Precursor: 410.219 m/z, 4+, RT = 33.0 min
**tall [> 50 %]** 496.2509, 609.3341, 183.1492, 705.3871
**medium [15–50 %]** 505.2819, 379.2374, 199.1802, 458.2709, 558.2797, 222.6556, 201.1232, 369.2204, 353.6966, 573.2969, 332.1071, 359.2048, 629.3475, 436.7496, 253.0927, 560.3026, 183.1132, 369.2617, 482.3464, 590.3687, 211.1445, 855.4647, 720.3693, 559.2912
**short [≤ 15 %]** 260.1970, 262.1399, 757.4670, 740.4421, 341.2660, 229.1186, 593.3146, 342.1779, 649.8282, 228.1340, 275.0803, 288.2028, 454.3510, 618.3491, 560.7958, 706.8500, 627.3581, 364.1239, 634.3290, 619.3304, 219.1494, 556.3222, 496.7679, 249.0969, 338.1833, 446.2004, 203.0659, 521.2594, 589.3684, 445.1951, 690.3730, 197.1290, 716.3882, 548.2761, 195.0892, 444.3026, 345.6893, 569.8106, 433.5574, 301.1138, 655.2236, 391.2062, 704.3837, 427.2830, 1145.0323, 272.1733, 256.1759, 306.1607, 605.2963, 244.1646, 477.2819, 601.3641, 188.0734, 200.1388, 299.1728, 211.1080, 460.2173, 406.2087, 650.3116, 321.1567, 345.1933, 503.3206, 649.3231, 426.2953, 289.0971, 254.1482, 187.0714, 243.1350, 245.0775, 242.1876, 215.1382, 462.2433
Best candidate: LLNC[Carbamidomethyl]QHDLAELRR (probable, 90%)
Calculated monoisotopic mass: 1636.8468 Da; Share of listed intensity explained: 21%; Backbone bonds with an ion: 5 of 12; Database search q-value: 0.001
Assignments:
444.3026 y3
222.6556 y3++
757.4670 y6
379.2374 y6++
436.7496 y7++
505.2819 y8++
649.3231 y10++
426.2953 y3-H2O
427.2830 y3-NH3
556.3222 y4-NH3
627.3581 y5-NH3
740.4421 y6-NH3
855.4647 y7-NH3
496.7679 y8-NH3++
560.3026 y9-H2O++
560.7958 y9-NH3++
199.1802 a2

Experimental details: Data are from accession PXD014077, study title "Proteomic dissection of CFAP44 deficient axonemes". The biological source of the sample is Leishmania mexicana MHOM/GT/2001/U1103. Conditions of this sample: strain: MHOM/GT/2001/U1103 Cas9 T7; material: flagellar skeletons (axonemes) of promastigotes; genotype: parental (Cas9 T7); extract: detergent- and salt-insoluble flagellar skeleton fraction. Proteins were cut into peptides with trypsin. The fragmentation method was HCD, and the measurements were made on Q Exactive.